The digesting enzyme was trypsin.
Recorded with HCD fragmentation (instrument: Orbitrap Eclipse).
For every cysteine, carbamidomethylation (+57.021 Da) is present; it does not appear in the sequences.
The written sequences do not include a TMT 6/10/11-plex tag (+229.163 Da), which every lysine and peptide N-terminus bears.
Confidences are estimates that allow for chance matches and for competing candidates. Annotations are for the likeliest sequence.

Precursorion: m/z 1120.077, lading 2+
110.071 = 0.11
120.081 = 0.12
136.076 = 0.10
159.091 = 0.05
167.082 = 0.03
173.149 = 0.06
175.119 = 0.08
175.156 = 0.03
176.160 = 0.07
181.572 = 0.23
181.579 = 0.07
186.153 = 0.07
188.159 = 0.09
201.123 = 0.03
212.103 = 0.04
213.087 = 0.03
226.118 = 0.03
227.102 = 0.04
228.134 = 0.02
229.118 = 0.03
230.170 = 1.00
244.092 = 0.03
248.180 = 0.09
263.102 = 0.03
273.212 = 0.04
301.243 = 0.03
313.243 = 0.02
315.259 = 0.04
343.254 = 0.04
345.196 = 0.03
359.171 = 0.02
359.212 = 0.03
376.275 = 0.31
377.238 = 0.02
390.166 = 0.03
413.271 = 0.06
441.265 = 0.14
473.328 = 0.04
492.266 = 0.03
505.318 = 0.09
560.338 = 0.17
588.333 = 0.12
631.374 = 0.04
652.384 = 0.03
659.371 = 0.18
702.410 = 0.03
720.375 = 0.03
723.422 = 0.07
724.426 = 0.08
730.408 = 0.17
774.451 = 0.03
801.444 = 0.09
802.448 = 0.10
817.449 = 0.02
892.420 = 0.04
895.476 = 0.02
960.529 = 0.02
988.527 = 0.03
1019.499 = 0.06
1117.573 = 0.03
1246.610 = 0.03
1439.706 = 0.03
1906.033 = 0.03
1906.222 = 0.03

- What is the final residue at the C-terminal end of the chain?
  Lysine, symbol K.

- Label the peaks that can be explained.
  imm. F	120.081
imm. W	159.091
intact tag	230.170
GDA internal	244.092
y1	376.275
a2	413.271
b2	441.265
y2	505.318
a3	560.338
b3	588.333
a4	631.374
y3	652.384
b4	659.371
a5	702.410
y4	723.422
b5	730.408
b6	801.444
y6	895.476

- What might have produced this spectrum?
  * PNFAAAWEEVGDAFEK [secure, 99%]

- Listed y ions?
  y1, y2, y3, y4 and y6.

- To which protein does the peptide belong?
  Coatomer subunit gamma-2 (Copg2, Q9QXK3), residues 767 to 782.